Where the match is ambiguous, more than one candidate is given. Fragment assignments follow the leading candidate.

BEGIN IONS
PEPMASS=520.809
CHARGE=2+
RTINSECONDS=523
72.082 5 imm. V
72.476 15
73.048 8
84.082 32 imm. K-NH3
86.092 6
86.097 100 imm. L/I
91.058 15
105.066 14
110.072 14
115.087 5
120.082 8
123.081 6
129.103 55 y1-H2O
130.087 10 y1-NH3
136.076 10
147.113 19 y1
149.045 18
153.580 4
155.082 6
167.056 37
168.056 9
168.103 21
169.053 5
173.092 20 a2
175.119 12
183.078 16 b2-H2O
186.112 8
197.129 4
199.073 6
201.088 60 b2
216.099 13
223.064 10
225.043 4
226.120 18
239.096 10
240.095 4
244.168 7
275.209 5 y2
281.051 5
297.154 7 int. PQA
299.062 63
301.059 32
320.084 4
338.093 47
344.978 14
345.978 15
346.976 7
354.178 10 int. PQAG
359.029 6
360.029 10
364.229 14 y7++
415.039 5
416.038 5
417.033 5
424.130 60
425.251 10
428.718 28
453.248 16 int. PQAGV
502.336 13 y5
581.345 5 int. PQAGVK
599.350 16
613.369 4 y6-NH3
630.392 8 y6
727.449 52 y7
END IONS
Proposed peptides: {"EAIPQAGVKK": "secure"}
Mods: none
Calculated mass: 1039.6026 Da
Matched intensity: 42%
Bonds covered: 6 of 9
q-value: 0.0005
From protein: Large ribosomal subunit protein uL14 (rplN, A0A0K2G9V3)
Location: 45-54
Precursor neutral mass: 1039.603 Da
Order not fixed by the main ion series: E1-A2, A6-V8

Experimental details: The sample derives from Nitrospira moscoviensis. Sample conditions: strain: M-1; genome: NZ_CP011801.1; material: cells; medium: NOB mineral salts medium with nitrite; setting: membrane bioreactor, steady state; extract: membrane protein fraction (DDM solubilised). Digestion of the proteins employed trypsin. The spectra were recorded on Q Exactive.